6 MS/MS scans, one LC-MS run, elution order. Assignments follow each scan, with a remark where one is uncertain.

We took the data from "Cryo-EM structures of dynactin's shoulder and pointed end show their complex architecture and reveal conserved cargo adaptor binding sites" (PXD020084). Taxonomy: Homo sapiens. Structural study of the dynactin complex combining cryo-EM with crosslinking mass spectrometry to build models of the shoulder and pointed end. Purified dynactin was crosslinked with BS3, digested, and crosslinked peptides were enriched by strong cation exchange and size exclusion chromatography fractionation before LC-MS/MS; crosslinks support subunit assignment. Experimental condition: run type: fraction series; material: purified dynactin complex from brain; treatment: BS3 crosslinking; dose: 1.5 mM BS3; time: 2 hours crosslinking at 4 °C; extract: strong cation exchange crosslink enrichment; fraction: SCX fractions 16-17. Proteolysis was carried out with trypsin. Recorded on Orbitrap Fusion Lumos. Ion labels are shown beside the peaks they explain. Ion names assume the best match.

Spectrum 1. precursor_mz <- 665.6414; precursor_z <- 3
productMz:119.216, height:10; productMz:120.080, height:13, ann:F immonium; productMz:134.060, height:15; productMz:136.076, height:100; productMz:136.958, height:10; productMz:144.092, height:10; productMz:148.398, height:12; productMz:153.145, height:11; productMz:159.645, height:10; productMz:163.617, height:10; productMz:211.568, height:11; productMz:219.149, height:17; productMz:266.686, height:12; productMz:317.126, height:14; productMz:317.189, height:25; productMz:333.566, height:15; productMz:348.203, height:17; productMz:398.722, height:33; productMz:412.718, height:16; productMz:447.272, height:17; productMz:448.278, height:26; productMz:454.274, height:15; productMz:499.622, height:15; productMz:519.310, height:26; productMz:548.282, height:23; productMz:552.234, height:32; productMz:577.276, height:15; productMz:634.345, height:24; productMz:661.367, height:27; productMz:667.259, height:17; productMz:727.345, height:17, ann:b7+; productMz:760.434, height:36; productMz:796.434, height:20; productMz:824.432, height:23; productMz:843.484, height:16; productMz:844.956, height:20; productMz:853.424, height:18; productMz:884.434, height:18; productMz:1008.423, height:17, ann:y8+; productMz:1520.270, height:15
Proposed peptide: NENLAANFLLQQNFDED, uncertain, 50% or anything else, uncertain, 50%

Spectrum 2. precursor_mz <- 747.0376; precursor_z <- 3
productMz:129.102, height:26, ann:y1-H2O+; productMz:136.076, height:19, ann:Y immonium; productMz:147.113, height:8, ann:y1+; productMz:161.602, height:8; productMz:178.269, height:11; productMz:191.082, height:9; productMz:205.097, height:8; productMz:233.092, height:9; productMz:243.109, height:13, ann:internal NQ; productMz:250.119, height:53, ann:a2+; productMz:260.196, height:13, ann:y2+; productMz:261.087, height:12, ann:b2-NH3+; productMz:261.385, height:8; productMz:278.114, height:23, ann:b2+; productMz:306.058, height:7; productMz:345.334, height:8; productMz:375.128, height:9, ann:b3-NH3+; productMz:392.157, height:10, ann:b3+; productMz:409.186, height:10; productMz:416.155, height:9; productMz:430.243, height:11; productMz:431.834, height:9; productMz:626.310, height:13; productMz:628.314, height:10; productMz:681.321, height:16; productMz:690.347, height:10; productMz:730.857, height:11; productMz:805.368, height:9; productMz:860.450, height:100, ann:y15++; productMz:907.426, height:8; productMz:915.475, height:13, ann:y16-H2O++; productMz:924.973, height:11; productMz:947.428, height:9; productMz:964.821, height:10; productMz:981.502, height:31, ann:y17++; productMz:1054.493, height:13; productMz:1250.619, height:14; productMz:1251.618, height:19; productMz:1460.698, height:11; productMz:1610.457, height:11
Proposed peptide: NYNQPSEVTDRYDLGQVIK, probable, 90%
Chemical formula: C97H151N27O34; Share of listed intensity explained: 54%; Protein's organism: Homo sapiens; Stretches of unproven order: N1-Y2, P5-V17

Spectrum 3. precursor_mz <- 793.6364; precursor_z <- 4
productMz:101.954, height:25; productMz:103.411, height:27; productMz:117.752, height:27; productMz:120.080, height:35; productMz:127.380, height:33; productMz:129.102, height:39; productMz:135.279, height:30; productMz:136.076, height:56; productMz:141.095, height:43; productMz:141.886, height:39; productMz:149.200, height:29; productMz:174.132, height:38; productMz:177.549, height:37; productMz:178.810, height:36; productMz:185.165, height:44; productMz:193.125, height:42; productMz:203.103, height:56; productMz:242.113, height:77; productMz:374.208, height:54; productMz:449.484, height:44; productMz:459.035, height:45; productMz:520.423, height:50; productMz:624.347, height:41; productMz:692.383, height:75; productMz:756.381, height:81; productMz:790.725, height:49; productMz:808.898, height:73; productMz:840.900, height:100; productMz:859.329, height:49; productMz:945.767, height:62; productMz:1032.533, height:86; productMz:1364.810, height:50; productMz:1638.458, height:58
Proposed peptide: not identified

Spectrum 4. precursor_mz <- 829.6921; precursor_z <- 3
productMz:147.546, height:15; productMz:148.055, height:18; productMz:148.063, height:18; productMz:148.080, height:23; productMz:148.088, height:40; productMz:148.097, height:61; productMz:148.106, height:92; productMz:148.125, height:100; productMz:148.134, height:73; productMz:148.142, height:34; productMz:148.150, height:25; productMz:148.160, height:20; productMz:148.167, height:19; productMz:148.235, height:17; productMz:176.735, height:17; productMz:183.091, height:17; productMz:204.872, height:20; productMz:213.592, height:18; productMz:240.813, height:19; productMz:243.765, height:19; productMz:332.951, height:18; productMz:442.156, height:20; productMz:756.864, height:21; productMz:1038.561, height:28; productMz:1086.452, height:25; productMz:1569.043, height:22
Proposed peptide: not identified

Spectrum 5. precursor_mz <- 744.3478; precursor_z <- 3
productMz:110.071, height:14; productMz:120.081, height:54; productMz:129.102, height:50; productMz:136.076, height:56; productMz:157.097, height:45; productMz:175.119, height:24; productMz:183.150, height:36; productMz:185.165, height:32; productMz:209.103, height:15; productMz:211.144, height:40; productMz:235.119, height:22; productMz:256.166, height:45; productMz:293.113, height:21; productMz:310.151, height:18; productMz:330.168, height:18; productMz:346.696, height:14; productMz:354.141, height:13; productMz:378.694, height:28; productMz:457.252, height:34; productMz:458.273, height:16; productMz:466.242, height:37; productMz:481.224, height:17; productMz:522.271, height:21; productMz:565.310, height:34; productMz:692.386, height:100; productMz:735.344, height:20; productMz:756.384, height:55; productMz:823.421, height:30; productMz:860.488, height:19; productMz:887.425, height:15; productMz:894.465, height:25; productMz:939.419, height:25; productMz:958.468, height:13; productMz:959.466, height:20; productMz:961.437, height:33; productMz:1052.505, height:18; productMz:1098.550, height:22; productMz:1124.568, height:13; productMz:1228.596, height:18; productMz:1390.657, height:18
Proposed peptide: unidentified

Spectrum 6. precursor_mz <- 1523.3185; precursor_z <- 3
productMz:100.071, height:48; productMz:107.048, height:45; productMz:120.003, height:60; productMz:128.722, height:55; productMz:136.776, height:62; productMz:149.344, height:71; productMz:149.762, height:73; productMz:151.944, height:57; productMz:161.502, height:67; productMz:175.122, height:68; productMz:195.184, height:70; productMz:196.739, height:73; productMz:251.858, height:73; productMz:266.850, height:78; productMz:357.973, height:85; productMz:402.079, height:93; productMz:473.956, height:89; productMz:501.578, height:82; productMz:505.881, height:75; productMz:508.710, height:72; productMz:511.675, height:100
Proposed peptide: unknown